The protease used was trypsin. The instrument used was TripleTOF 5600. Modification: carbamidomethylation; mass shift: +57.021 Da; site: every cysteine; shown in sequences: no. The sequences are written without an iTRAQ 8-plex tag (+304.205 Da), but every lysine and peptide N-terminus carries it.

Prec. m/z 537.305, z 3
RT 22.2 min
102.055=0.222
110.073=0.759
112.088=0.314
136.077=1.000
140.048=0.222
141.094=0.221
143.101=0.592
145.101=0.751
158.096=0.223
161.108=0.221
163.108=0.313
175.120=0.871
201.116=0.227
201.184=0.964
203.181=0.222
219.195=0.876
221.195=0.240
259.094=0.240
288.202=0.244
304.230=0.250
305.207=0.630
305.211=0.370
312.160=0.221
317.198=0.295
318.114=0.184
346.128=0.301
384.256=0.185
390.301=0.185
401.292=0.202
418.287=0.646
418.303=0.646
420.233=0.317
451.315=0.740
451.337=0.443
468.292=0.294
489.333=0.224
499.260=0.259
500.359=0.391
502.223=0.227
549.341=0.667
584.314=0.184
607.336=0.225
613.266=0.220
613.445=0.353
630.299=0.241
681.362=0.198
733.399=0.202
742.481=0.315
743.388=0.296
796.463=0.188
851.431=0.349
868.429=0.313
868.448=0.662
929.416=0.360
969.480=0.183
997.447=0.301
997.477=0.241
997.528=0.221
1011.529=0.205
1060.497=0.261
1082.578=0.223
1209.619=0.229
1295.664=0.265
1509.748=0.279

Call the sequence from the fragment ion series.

The uncharged mass of the precursor at m/z 537.305 (3+) is 1608.893 Da.

The y series goes from the C-terminus, and its starting value is water plus a proton (19.018):
y1 175.120: +156.102 = R
y2 288.202: +113.082 = L/I
y3 401.292: +113.090 = L/I
y4 500.359: +99.067 = V
y5 613.445: +113.086 = L/I
y6 742.481: +129.036 = E
Gap between the last y ion and the whole peptide (MH+): 867.42 = residues left unassigned

b ladder as read from the N-terminus, with a proton (1.007) as the base:
b1 468.292: +467.285 = Y with the terminal +304.21
b 868.448: +400.156 = residues left unassigned
b 997.477: +129.029 = E
b 1209.619: +212.142 = a gap that fits L/I + V (order open)
What remains between the final b ion and the whole peptide (MH+, less water)? 382.27 = residues left unassigned

Combined: Y(400.156 Da)ELVLLR. These steps give only the mass of each gap. Read L as L or I.

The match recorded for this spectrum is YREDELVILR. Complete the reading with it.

Gap 400.156 -> RED (400.171)
Total: 1608.914 Da calculated, 1608.893 Da from the precursor.

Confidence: secure, 99%
Identified fragments:
175.120 → y1
288.202 → y2
401.292 → y3
500.359 → y4
613.445 → y5
742.481 → y6
468.292 → b1
868.448 → b4
997.477 → b5
499.260 → b5(2+)
1209.619 → b7
158.096 → y1-17
384.256 → y3-17
607.336 → b2-17
851.431 → b4-17
102.055 → immonium E
112.088 → immonium R-17
136.077 → immonium Y
305.211 → tag ion